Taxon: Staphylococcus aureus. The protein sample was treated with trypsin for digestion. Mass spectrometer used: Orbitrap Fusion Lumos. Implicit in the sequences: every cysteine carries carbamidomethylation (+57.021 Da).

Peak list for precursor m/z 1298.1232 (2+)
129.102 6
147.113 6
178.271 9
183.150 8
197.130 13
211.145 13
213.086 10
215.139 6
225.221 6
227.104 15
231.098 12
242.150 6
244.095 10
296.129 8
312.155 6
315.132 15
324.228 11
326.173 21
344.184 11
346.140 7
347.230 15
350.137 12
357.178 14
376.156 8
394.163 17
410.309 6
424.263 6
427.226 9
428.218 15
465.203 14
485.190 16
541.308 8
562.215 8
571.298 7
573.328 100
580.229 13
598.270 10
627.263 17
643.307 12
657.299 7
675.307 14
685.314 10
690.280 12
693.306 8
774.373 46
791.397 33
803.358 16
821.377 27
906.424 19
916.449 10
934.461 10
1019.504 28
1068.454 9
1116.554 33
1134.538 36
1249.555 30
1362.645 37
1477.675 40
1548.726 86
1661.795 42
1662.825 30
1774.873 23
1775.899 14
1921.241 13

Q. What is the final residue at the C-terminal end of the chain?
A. That is lysine (K).

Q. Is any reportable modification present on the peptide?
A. Yes. What should be reported: dioxidation on W17.

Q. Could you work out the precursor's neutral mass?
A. 2594.232 Da, found by subtracting 1.00728 from the m/z and multiplying the difference by 2.

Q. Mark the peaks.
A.
y1+: 147.113
y3+: 347.230
y5+: 573.328
y6+: 791.397
y7+: 906.424
y8+: 1019.504
y9+: 1134.538
y10+: 1249.555
y11+: 1362.645
y12+: 1477.675
y13+: 1548.726
y14+: 1661.795
y15+: 1774.873
b2+: 215.139
b3+: 344.184
b6+: 693.306
b7+: 821.377
b8+: 934.461
y1-H2O+: 129.102
y6-NH3+: 774.373
b2-H2O+: 197.130
b3-H2O+: 326.173
b6-H2O+: 675.307
b7-H2O+: 803.358
b8-H2O+: 916.449
internal-TE-H2O: 213.086
internal-PE: 227.104
internal-TE: 231.098
internal-QL: 242.150
internal-DQ: 244.095
internal-ADQ: 315.132
internal-YAD: 350.137
internal-DQL: 357.178
internal-TEY: 394.163
internal-ADQL: 428.218
internal-TEYA: 465.203
internal-DLDW[+31.9898]: 562.215

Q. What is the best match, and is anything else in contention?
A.
- ITEYADQLLADLDDLDW[+31.9898]PESLK: fairly high, 90%

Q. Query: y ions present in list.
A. y1, y3, y5, y6, y7, y8, y9, y10, y11, y12, y13, y14 and y15.

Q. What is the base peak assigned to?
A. m/z: 573.328 | Ion: y5+ | Description: the last 5 residues (PESLK), charge 1+